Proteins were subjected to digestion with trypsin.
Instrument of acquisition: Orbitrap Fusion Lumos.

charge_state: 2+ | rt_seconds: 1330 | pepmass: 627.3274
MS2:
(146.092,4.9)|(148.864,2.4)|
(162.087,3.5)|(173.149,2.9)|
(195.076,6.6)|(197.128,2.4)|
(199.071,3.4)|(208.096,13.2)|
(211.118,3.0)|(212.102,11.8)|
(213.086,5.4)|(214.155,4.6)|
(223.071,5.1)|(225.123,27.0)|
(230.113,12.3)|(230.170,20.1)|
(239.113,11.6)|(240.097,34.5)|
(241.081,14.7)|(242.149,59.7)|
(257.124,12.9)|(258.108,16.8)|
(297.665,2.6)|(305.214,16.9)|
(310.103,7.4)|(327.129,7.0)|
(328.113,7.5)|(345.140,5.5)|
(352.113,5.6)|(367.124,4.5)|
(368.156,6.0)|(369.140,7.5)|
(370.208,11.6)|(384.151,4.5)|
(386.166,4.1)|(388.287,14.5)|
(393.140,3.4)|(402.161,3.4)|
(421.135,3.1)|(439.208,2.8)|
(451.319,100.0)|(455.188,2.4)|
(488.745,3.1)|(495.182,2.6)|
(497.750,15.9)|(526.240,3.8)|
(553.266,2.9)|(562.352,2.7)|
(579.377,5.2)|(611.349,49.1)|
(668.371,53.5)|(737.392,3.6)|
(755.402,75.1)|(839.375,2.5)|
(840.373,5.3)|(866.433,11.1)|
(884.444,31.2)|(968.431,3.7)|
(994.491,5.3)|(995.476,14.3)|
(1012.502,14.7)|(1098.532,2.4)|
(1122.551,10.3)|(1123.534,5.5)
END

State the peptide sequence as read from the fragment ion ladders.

Precursor at m/z 627.3274 and 2+, hence neutral mass 1252.640 Da.

Stepping through the y ions from the C-terminus, beginning from water plus a proton (19.018):
y1 451.319: +432.301 = K(+304.21)
y2 611.349: +160.030 = C(+57.02)
y3 668.371: +57.022 = G
y4 755.402: +87.031 = S
y5 884.444: +129.042 = E
y6 1012.502: +128.058 = Q
Gap from the last y ion to MH+: 241.15 = a gap that fits L/I + Q (order open)

The b ions, taken from the N-terminus, build up from a proton (1.007):
b2 242.149: +241.142 = a gap that fits L/I + Q (order open)
b3 370.208: +128.059 = Q

So far the sequence reads [gap 241.142]QESGC(cam)K(tmtpro), with masses in place of the unread parts.

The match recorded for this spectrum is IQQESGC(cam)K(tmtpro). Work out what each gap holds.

241.142: IQ, 241.143 by calculation
Total: 1252.641 Da calculated, 1252.640 Da from the precursor.

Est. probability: 99%
Identified fragments: a2 at 214.155; b2-NH3 at 225.123; int(QE-CO) at 230.113; int(QE-H2O) at 240.097; b2 at 242.149; int(QQ) at 257.124; int(QE) at 258.108; whole tag at 305.214; int(QES-H2O) at 327.129; int(QES) at 345.140; int(QQE-H2O) at 368.156; b3 at 370.208; int(QQE) at 386.166; int(QESG) at 402.161; y1 at 451.319; y6-H2O++ at 497.750; y2 at 611.349; y3 at 668.371; y4-H2O at 737.392; y4 at 755.402; y5-H2O at 866.433; y5 at 884.444; y6-H2O at 994.491; y6-NH3 at 995.476; y6 at 1012.502; y7-H2O at 1122.551; y7-NH3 at 1123.534